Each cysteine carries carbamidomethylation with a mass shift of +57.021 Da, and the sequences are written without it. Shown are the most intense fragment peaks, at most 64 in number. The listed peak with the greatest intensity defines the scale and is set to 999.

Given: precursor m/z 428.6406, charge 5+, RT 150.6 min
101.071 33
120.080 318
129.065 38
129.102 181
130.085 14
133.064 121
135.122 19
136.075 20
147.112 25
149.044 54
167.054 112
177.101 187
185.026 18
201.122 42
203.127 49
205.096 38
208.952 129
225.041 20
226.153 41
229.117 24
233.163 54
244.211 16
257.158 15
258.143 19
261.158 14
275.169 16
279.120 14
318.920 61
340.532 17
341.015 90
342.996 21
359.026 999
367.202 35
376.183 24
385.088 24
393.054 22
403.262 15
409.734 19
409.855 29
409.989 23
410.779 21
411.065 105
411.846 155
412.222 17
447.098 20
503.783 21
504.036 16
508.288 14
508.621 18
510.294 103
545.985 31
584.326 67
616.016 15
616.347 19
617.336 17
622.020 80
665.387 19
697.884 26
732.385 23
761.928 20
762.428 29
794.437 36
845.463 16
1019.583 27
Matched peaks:
120.08,immonium F
129.10,y1-H2O
510.29,y8++
622.02,y15+++
584.33,y14+++
129.07,b2
794.44,y6
101.07,a2
545.99,y13+++
762.43,y12++ isotope
1019.58,y8
697.88,y11++
147.11,y1
376.18,int. FLD
761.93,y12++
136.08,immonium Y
258.14,y2-NH3
665.39,y5
508.62,y12+++ isotope
340.53,y8+++
275.17,y2
257.16,y2-H2O
403.26,y3
130.09,y1-NH3
508.29,y12+++
Putative peptide: AGFLDLKDFLPKEYVKQK, probability 0.99
Mods: none | Calculated mass: 2138.1776 Da | Share of listed intensity explained: 31% | Cleavages seen: 12 of 17 | Protein: Talin-1 (TLN1, Q9Y490) | Protein positions: 257-274 | Protein's organism: Homo sapiens | Order not fixed by the main ion series: A1-G2, D8-L10, P11-K12, Y14-V15

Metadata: Organism: Homo sapiens. The enzyme used for digestion was trypsin. Acquired with HCD fragmentation.